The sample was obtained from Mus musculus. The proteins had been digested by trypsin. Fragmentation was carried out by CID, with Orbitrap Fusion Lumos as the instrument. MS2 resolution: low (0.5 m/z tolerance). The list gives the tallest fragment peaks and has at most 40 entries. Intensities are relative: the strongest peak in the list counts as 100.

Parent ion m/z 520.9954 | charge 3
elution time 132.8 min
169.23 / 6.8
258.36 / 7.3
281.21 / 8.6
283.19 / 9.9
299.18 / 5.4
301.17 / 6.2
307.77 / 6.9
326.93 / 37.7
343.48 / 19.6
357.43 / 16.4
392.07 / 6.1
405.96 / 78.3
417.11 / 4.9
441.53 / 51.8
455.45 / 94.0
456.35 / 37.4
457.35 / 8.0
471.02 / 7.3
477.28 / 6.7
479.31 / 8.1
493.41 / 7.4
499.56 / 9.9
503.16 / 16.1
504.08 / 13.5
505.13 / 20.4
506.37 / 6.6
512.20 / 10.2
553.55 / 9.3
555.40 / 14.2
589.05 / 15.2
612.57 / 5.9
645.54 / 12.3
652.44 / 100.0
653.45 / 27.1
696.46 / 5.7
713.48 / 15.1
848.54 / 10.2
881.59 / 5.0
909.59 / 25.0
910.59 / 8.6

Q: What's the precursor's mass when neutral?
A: M = (m/z − 1.00728) × 3 = 1559.964 Da.

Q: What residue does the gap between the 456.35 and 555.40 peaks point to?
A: Between the peaks lies a gap of 99.05, matching valine (V), for which the residue mass is 99.07.

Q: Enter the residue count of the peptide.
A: 12 amino acid residues.

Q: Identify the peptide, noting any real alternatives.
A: (+229.16)-REVVPVPVALPR
Probability: 0.99

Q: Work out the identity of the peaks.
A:
| m/z | ion |
|---|---|
| 652.44 | y6 |
| 455.45 | b6^2 |
| 405.96 | b5^2 |
| 326.93 | y6^2 |
| 456.35 | y4 |
| 653.45 | y6 13C |
| 909.59 | b6 |
| 357.43 | b4^2 |
| 589.05 | b9^2 |
| 713.48 | b4 |
| 555.40 | y5 |
| 645.54 | b10^2 |
| 848.54 | y8 |
| 553.55 | b8^2 |
| 910.59 | b6 13C |
| 457.35 | y4 13C |
| 258.36 | b2^2 |
| 307.77 | b3^2 |
| 696.46 | b4-NH3 |

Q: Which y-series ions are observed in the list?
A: y4, y5, y6 and y8.

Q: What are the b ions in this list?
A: b2, b3, b4, b5, b6, b8, b9 and b10.

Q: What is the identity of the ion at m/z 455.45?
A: m/z 455.45 is assigned as b6^2, that is, the first 6 residues (REVVPV), charge 2+.